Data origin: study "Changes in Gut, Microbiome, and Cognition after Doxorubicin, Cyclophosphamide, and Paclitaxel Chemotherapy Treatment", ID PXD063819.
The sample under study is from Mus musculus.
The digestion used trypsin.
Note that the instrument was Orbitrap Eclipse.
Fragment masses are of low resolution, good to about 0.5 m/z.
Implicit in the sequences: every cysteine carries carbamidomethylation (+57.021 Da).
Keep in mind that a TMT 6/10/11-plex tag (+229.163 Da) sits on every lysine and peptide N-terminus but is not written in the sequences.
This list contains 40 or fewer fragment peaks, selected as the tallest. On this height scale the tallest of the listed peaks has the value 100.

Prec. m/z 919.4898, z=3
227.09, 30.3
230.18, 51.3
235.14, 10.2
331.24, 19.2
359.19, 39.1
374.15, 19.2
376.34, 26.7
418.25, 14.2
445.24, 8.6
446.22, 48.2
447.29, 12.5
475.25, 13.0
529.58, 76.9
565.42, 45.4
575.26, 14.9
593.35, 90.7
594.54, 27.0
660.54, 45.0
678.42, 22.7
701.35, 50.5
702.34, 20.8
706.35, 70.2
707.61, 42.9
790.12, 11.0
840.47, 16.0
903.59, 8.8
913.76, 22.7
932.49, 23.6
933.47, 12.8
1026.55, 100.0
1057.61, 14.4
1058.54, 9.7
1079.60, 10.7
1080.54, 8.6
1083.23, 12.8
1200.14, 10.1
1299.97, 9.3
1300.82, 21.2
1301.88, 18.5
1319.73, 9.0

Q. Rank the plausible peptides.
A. ESFLPEFVSGDFDSIRPEVK, probability 99%

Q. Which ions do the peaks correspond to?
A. 376.34 = y1, 475.25 = y2, 701.35 = y4, 1057.61 = y7, 529.58 = y7^2, 1319.73 = y9, 660.54 = y9^2, 790.12 = y12^2, 359.19 = b1, 446.22 = b2, 593.35 = b3, 706.35 = b4, 932.49 = b6, 1079.60 = b7, 840.47 = y5-NH3, 575.26 = b3-H2O, 331.24 = a1, 418.25 = a2, 565.42 = a3, 913.76 = p-H2O^3, 447.29 = b2 M+1, 594.54 = b3 M+1, 702.34 = y4 M+1, 933.47 = b6 M+1, 1058.54 = y7 M+1, 1080.54 = b7 M+1

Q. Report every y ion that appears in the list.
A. y1, y2, y4, y7, y9 and y12.